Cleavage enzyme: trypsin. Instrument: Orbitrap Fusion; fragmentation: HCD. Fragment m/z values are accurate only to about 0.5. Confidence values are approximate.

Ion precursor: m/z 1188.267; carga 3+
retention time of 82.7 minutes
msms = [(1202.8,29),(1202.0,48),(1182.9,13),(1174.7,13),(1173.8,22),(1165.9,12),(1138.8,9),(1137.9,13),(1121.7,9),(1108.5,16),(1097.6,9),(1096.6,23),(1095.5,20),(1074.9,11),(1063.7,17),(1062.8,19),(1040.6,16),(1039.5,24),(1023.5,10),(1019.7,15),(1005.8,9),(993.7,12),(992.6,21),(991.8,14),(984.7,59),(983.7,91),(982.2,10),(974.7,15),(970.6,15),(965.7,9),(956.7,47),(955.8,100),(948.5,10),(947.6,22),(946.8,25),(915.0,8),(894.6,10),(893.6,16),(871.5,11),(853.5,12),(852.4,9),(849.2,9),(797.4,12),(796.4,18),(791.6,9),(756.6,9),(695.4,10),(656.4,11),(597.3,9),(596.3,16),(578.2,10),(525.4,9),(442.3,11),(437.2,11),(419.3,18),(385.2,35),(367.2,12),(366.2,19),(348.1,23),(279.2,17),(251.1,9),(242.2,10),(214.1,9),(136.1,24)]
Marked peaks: 136.1 = Imm-Y | 992.6 = y9 | 279.2 = y5++ | 893.6 = y8 | 993.7 = y9 M+1 | 442.3 = b4 | 1074.9 = y30+++ | 656.4 = b6 | 242.2 = b2 | 894.6 = y8 M+1 | 214.1 = a2 | 756.6 = y7 | 1005.8 = b19++
Rank 1: QIVTLTYPHIGNVGTNDADEESSQVHAQGLVIR via the M+1 peak, very low, 35%; alternatively QIVTLTYPHIGNVGTNDADEESSQ(+0.98)VHAQGLVIR, very low, 5%; alternatively QIVTLTYPHIGN(+0.98)VGTNDADEESSQVHAQGLVIR, very low, 5%; alternatively QIVTLTYPHIGNVGTN(+0.98)DADEESSQVHAQGLVIR, very low, 5%
Observed mass: 3561.779 Da (M+1 peak)